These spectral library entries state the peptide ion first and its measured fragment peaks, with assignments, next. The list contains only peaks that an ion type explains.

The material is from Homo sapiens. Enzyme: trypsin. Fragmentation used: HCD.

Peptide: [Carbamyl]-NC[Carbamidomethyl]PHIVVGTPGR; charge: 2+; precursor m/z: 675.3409
m/z 133.043: 0.18 "imm(C(cam))"
m/z 158.056: 0.11 "b1"
m/z 175.119: 0.35 "y1"
m/z 207.124: 0.16 "internal-PH-CO"
m/z 235.119: 0.45 "internal-PH"
m/z 251.150: 0.10 "internal-HI"
m/z 312.166: 0.21 "y3-NH3"
m/z 318.086: 0.21 "b2"
m/z 329.193: 0.19 "y3"
m/z 348.203: 0.15 "internal-PHI"
m/z 447.271: 0.09 "internal-PHIV"
m/z 468.274: 0.30 "y9++"
m/z 487.262: 0.33 "y5"
m/z 516.801: 0.25 "y10++"
m/z 535.170: 0.10 "b4-NH3"
m/z 552.198: 0.30 "b4"
m/z 586.330: 0.44 "y6"
m/z 665.282: 0.12 "b5"
m/z 666.831: 0.10 "precursor-NH3++"
m/z 685.398: 1.00 "y7"
m/z 798.482: 0.75 "y8"
m/z 935.541: 0.35 "y9"
m/z 1032.595: 0.51 "y10"
Probability: 99%

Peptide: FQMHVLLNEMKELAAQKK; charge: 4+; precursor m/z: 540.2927
m/z 102.055: 0.07 "imm(E)"
m/z 104.053: 0.07 "imm(M)"
m/z 110.071: 0.14 "imm(H)"
m/z 120.081: 1.00 "imm(F)"
m/z 129.102: 0.36 "y1-H2O"
m/z 130.086: 0.05 "y1-NH3"
m/z 147.112: 0.09 "y1"
m/z 244.092: 0.05 "internal-NE"
m/z 269.106: 0.09 "internal-MH"
m/z 275.207: 0.06 "y2"
m/z 276.134: 0.10 "b2"
m/z 368.174: 0.05 "internal-MHV"
m/z 474.302: 0.09 "y4"
m/z 523.804: 0.05 "y9++"
m/z 544.232: 0.10 "b4"
m/z 545.340: 0.10 "y5"
m/z 584.664: 0.07 "y15+++"
m/z 628.343: 0.12 "y16+++"
m/z 643.301: 0.11 "b5"
m/z 645.346: 0.16 "y11++"
m/z 658.423: 0.10 "y6"
m/z 701.886: 0.12 "y12++"
m/z 756.383: 0.11 "b6"
m/z 758.430: 0.11 "y13++"
m/z 787.467: 0.12 "y7"
m/z 807.966: 0.09 "y14++"
m/z 915.563: 0.05 "y8"
Probability: 99%

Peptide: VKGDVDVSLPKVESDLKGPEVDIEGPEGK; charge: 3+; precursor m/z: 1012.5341
m/z 129.102: 1.00 "y1-H2O"
m/z 204.134: 0.16 "y2"
m/z 226.155: 0.20 "internal-PK"
m/z 228.171: 0.17 "b2"
m/z 284.125: 0.10 "internal-GPE"
m/z 387.152: 0.11 "internal-GDVD"
m/z 400.219: 0.24 "b4"
m/z 430.229: 0.17 "y4"
m/z 487.250: 0.55 "y5"
m/z 499.289: 0.10 "b5"
m/z 614.314: 0.17 "b6"
m/z 616.296: 0.14 "y6"
m/z 677.846: 0.16 "y13++"
m/z 729.380: 0.23 "y7"
m/z 844.404: 0.17 "y8"
m/z 913.497: 0.20 "b9"
m/z 943.484: 0.11 "y9"
m/z 1004.518: 0.12 "y19-H2O++"
m/z 1062.047: 0.34 "y20++"
m/z 1162.112: 0.14 "y22++"
m/z 1169.568: 0.23 "y11"
m/z 1211.633: 0.16 "y23++"
m/z 1226.594: 0.61 "y12"
m/z 1318.696: 0.10 "y25++"
m/z 1354.684: 0.16 "y13"
m/z 1404.700: 0.14 "y27++"
m/z 1798.886: 0.10 "y17"
Probability: 99%